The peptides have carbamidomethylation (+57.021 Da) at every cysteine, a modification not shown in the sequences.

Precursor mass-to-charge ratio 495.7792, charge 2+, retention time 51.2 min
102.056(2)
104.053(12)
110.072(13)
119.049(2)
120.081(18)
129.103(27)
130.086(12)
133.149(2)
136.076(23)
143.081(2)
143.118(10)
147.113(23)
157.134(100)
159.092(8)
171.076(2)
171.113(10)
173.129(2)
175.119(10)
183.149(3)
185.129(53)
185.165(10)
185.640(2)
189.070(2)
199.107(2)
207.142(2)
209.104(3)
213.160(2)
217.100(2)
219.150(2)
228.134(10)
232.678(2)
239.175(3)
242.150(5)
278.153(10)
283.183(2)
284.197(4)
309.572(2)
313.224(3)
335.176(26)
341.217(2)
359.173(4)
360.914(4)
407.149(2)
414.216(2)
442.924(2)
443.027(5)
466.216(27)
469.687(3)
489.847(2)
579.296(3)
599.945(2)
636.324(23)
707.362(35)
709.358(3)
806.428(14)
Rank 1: ALVAGIMGMK 99%
Monoisotopic mass: 989.5402 Da
Precursor mass error: +3.7 ppm
Matched intensity: 76%
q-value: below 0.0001
From protein: L-serine dehydratase (sdaAB, A0A0B7GT57)
Protein positions: 60-69
Residues whose order the peaks leave open: A1-L2
Interpreted peaks:
102.056(2) = ?
104.053(12) = imm M
110.072(13) = ?
119.049(2) = ?
120.081(18) = ?
129.103(27) = y_1-H2O
130.086(12) = y_1-NH3
133.149(2) = ?
136.076(23) = ?
143.081(2) = ?
143.118(10) = int(VA-CO)
147.113(23) = y_1
157.134(100) = a_2
159.092(8) = ?
171.076(2) = ?
171.113(10) = int(VA)
173.129(2) = ?
175.119(10) = ?
183.149(3) = ?
185.129(53) = b_2
185.165(10) = int(LV-CO)
185.640(2) = ?
189.070(2) = int(MG)
199.107(2) = ?
207.142(2) = ?
209.104(3) = ?
213.160(2) = int(LV)
217.100(2) = ?
219.150(2) = ?
228.134(10) = int(VAG)
232.678(2) = ?
239.175(3) = ?
242.150(5) = int(AGI)
278.153(10) = y_2
283.183(2) = ?
284.197(4) = b_3
309.572(2) = ?
313.224(3) = ?
335.176(26) = y_3
341.217(2) = int(LVAG)
359.173(4) = int(GIMG)
360.914(4) = ?
407.149(2) = ?
414.216(2) = ?
442.924(2) = ?
443.027(5) = ?
466.216(27) = y_4
469.687(3) = ?
489.847(2) = ?
579.296(3) = y_5
599.945(2) = ?
636.324(23) = y_6
707.362(35) = y_7
709.358(3) = ?
806.428(14) = y_8

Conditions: Recorded for this sample: material: cell pellet. The digestion used trypsin. Measured on Q Exactive.